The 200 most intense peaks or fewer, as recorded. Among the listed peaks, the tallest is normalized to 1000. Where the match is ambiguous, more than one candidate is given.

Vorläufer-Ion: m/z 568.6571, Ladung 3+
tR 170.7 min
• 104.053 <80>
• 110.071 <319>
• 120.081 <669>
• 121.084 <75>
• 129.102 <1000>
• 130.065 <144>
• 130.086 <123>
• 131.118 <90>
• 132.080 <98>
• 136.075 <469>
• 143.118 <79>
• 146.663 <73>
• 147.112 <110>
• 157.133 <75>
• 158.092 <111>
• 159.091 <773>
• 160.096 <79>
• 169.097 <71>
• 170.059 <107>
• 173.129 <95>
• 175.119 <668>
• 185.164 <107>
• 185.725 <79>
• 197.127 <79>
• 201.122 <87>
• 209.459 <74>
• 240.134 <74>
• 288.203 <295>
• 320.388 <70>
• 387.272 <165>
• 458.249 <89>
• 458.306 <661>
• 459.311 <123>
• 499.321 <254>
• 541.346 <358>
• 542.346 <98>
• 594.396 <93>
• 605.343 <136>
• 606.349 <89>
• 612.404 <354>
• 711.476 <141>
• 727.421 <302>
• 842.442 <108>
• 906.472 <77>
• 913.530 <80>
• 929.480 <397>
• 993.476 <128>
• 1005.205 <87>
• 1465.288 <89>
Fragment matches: W immonium (159.091), y_1 (175.119), y_4 (458.306), y_8-CH4SO (929.480), y_5-CH4SO (541.346), b_6 (612.404), y_6-CH4SO (727.421), y_2 (288.203), b_5 (499.321), y_3 (387.272), b_7 (711.476), y_5 (605.343), y_8 (993.476), y_4 13C (459.311), y_1-NH3 (158.092), y_5-CH4SO 13C (542.346), b_6-H2O (594.396), y_5 13C (606.349), M immonium (104.053), b_9 (913.530), W immonium 13C (160.096)
Top candidate: KLASVLVSDWM[Oxidation]AVIR 0.99
Precursor error: +3.2 ppm
Bond coverage: 9 of 14
Protein: Serine/threonine-protein phosphatase 1 regulatory subunit 10 (PPP1R10, Q96QC0)
Residues: 131-145
Neutral mass: 1702.949 Da
Order not fixed by the main ion series: K1-V5, S8-D9

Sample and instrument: Sample organism: Homo sapiens. Experimental condition: material: primary fibroblasts; treatment: untreated control; extract: nuclear protein fraction; method: LC-MS/MS Q Exactive, data-dependent, label-free. Digestion protease: trypsin. Frag. method: HCD.